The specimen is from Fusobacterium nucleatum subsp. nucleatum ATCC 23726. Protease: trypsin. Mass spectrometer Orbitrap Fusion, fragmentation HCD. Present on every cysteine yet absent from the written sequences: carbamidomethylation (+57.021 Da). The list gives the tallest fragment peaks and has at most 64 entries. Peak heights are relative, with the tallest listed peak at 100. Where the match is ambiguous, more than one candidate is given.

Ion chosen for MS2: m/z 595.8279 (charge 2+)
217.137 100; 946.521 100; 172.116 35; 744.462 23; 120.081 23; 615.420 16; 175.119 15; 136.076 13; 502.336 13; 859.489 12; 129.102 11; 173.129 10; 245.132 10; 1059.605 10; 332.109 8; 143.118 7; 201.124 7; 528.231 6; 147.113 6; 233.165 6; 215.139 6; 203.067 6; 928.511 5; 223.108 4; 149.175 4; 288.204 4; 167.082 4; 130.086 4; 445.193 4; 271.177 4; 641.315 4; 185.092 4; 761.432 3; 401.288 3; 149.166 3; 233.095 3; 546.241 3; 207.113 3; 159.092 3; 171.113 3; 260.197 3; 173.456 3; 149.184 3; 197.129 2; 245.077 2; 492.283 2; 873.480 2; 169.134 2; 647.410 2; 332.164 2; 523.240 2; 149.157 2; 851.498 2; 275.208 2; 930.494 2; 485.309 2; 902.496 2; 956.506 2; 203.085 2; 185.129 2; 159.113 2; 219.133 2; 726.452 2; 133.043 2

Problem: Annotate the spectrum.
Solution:
173.129	internal IS-CO
175.119	y1
197.129	internal IT-H2O
201.124	internal IS
203.067	internal SD
215.139	internal IT
217.137	a2
245.077	internal DE
245.132	b2
271.177	y2-NH3
288.204	y2
332.109	internal SDE
332.164	b3
401.288	y3
445.193	internal ISDE
485.309	y4-NH3
502.336	y4
615.420	y5
726.452	y6-H2O
744.462	y6
859.489	y7
928.511	y8-H2O
946.521	y8
1059.605	y9

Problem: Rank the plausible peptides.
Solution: MISDEITILR
How sure: almost certain
Not ruled out: none close

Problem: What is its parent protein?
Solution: Galactose/methyl galactoside import ATP-binding protein MglA (mglA, Q8REE1), residues 208 to 217.

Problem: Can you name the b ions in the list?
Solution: b2 and b3.

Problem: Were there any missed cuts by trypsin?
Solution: Missed sites: 0.